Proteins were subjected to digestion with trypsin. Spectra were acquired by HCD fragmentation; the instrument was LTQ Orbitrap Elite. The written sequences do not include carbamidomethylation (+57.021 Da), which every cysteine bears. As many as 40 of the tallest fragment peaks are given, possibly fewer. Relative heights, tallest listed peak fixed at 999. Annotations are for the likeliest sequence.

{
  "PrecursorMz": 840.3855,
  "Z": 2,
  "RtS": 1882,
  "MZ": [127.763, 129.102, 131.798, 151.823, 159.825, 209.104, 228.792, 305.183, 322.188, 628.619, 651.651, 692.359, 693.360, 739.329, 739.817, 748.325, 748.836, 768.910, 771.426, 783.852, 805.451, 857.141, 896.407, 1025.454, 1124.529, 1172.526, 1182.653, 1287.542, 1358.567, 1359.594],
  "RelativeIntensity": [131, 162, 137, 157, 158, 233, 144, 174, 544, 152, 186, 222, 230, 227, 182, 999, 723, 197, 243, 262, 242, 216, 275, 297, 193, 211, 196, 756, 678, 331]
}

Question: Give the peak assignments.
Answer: y8 896.407 | y9 +E 1025.454 | y10 +F 1172.526 | y11 +D 1287.542 | y12 +A 1358.567 | y13^2 +H 748.325 | y14^2 +A 783.852 | b3 +IAH 322.188 | y13-H2O^2 739.329 | y13-NH3^2 739.817 | int AH 209.104

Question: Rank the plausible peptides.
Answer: IAHADFEEFATDSAR
Confidence: 99%
Next best: nothing close

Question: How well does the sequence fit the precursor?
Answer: Calculated m/z: 840.3866; error: -1.3 ppm.

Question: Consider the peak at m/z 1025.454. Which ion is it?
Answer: The ion at m/z 1025.454 is y9, corresponding to the last 9 residues (EEFATDSAR), charge 1+.